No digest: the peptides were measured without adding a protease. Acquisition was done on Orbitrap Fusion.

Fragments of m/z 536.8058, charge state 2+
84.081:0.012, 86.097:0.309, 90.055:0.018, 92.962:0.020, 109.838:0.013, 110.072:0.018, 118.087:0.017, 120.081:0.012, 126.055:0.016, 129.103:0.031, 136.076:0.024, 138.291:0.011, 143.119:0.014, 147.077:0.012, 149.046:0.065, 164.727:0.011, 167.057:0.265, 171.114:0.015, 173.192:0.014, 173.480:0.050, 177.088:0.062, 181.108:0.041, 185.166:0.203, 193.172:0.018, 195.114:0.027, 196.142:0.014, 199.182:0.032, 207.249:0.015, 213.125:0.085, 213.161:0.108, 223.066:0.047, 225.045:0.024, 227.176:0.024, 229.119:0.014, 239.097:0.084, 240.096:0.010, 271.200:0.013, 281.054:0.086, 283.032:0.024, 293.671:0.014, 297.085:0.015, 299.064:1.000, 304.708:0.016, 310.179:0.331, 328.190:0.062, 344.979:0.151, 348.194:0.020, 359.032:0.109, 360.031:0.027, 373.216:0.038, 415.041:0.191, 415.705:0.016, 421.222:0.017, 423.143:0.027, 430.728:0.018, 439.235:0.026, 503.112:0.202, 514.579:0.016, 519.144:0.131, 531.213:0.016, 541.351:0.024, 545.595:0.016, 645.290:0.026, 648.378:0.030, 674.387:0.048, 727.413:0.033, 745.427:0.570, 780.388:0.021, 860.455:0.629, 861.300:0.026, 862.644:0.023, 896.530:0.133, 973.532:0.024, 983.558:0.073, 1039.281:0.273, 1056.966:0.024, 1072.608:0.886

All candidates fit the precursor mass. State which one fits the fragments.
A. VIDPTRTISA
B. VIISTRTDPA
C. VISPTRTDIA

Answer: A

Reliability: very strong, 99%
Assignments: y1 = 90.055, y2 = 177.088, y6 = 648.378, y7 = 745.427, y7^2 = 373.216, y8 = 860.455, y8^2 = 430.728, y9 = 973.532, b2 = 213.161, b3 = 328.190, b8 = 896.530, b9 = 983.558, y7-18 = 727.413, b3-18 = 310.179, a2 = 185.166, prec = 1072.608, imm. L/I = 86.097